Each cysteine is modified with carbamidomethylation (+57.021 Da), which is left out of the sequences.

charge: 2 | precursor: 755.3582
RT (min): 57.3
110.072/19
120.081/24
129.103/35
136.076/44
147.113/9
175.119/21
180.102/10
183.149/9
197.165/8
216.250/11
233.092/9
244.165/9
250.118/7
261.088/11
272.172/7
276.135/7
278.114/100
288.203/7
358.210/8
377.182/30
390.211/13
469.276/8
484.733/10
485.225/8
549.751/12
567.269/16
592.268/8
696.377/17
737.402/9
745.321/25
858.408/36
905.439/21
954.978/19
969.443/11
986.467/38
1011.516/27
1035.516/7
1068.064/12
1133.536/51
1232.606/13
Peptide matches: {"YNVFQIH(+15.99)SDSQR": 0.90}
Modified residues: oxidation on H7
Formula: C65H96N20O22
Theoretical neutral mass: 1508.7008 Da
Mass error: +0.7 ppm
Intensity explained: 66%
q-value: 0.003
Taxon: Mus musculus
Residues the ladder does not order: Y1-N2, S8-D9, S10-Q11
Peak assignments: y1 (175.119) | y3 (390.211) | y5 (592.268) | y6 (745.321) | y7 (858.408) | y8 (986.467) | y9 (1133.536) | y9++ (567.269) | y10 (1232.606) | b2 (278.114) | b3 (377.182) | y8-NH3 (969.443) | y8-H2O++ (484.733) | y8-NH3++ (485.225) | b2-NH3 (261.088) | a2 (250.118) | internal-FQ (276.135) | H immonium (110.072) | F immonium (120.081) | Y immonium (136.076)

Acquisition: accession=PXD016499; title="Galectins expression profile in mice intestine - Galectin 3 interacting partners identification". Taxon: Mus musculus. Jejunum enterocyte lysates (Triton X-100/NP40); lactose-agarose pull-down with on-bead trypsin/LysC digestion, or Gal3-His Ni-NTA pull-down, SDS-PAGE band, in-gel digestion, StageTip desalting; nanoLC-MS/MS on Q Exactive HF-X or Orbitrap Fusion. Sample details: strain: C57BL/6; material: jejunum enterocytes. The protein sample was treated with trypsin for digestion. How were the ions fragmented? By HCD.